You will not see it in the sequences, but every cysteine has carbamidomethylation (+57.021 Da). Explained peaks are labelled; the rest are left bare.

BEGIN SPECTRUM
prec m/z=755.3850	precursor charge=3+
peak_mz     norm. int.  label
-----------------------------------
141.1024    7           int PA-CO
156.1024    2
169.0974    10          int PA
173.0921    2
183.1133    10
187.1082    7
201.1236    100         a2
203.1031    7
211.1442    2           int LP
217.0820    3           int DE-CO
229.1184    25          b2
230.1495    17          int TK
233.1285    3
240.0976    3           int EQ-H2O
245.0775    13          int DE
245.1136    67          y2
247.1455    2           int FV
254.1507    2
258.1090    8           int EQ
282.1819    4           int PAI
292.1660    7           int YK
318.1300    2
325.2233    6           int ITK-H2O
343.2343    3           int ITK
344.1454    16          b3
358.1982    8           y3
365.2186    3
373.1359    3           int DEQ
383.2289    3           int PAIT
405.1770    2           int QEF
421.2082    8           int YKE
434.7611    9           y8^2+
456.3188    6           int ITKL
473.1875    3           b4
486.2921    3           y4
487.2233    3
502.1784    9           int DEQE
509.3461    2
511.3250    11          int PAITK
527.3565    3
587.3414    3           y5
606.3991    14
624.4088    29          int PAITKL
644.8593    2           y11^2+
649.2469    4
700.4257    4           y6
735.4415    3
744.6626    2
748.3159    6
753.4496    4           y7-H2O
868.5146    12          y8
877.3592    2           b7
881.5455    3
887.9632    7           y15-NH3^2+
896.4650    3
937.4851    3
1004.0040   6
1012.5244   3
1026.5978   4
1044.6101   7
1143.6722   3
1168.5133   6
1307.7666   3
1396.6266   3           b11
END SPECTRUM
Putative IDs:
#1 DLDEQEFVYKEPAITKLPE (99%)
PTMs: none
Formula: C103H158N22O35
Calculated monoisotopic mass: 2263.1260 Da
Precursor error: +3.2 ppm
Share of listed intensity explained: 79%
Bond coverage: 11 of 18
Source protein: Dedicator of cytokinesis protein 8 (Dock8, Q8C147)
Position in protein: 1807-1825
Precursor neutral mass: 2263.133 Da
Order not shown by the fragments: D1-L2, Q5-F7, Y9-E11, P12-A13, P18-E19

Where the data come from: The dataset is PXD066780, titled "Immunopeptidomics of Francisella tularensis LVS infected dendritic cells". No protease step here; the peptides were measured undigested. Spectrometer: Q Exactive.